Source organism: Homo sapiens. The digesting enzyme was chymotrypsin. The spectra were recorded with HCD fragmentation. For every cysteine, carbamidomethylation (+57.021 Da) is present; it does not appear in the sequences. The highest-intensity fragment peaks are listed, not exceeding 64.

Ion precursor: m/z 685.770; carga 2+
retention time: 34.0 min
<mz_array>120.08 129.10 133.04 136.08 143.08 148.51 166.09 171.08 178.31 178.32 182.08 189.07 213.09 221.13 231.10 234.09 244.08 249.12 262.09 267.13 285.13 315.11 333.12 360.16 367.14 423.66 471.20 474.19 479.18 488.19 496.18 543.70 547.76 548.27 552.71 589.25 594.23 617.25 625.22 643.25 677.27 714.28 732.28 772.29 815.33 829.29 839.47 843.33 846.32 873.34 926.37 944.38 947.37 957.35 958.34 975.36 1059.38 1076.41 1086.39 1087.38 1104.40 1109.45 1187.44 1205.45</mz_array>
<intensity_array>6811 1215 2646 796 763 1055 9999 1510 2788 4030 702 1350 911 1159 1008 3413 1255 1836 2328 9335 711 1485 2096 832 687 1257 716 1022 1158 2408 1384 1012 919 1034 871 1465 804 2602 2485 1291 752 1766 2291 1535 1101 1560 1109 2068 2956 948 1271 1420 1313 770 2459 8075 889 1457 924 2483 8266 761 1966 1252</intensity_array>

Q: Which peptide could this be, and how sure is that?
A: CTAFHDNEETF
Estimated confidence: 0.99

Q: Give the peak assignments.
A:
- 120.08: F immonium
- 133.04: a1
- 166.09: y1
- 213.09: int. ET-H2O
- 231.10: int. ET
- 234.09: a2
- 244.08: b2-H2O
- 249.12: y2-H2O
- 262.09: b2
- 267.13: y2
- 285.13: int. FH
- 315.11: b3-H2O
- 333.12: b3
- 367.14: int. HDN
- 423.66: b7²⁺
- 471.20: int. AFHD
- 479.18: b8-H2O²⁺
- 488.19: b8²⁺
- 496.18: int. HDNE
- 543.70: b9-H2O²⁺
- 552.71: b9²⁺
- 589.25: a5
- 594.23: b10-H2O²⁺
- 617.25: b5
- 732.28: b6
- 829.29: b7-NH3
- 846.32: b7
- 873.34: y7-H2O
- 947.37: a8
- 957.35: b8-H2O
- 958.34: b8-NH3
- 975.36: b8
- 1076.41: a9
- 1086.39: b9-H2O
- 1087.38: b9-NH3
- 1104.40: b9
- 1109.45: y9
- 1187.44: b10-H2O
- 1205.45: b10

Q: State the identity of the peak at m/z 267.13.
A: Peak m/z 267.13 -> y2: the last 2 residues (TF), charge 1+.

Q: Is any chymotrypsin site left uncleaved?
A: 1 skipped, after F4.